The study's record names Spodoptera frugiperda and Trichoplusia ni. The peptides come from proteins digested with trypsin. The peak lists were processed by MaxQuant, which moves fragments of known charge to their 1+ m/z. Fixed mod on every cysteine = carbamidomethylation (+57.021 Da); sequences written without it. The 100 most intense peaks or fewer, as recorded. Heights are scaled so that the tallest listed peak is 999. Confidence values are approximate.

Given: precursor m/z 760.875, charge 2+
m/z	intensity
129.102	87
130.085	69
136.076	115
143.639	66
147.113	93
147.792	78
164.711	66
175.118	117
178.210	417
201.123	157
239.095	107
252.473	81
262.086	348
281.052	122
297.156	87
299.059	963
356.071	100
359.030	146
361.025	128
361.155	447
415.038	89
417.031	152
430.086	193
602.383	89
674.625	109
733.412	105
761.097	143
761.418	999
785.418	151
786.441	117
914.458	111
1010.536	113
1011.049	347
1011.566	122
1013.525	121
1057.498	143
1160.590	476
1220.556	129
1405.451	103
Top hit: M(+15.99)NVFVEPVNEQAK (99%)
PTMs: oxidation on M1
Molecular formula: C66H105N17O22S
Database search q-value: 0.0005
Source protein: LOW QUALITY PROTEIN: laminin subunit alpha (LOC113499980, A0A7E5W722)
Location: 2180-2192
Taxon: Trichoplusia ni
Neutral mass: 1519.735 Da
Assigned peaks:
129.10,y1-H2O
130.09,y1-NH3
147.11,y1
201.12,y2-NH3
262.09,b2
297.16,b3-CH4SO
361.16,b3
785.42,y7
914.46,y8
1013.53,y9
1160.59,y10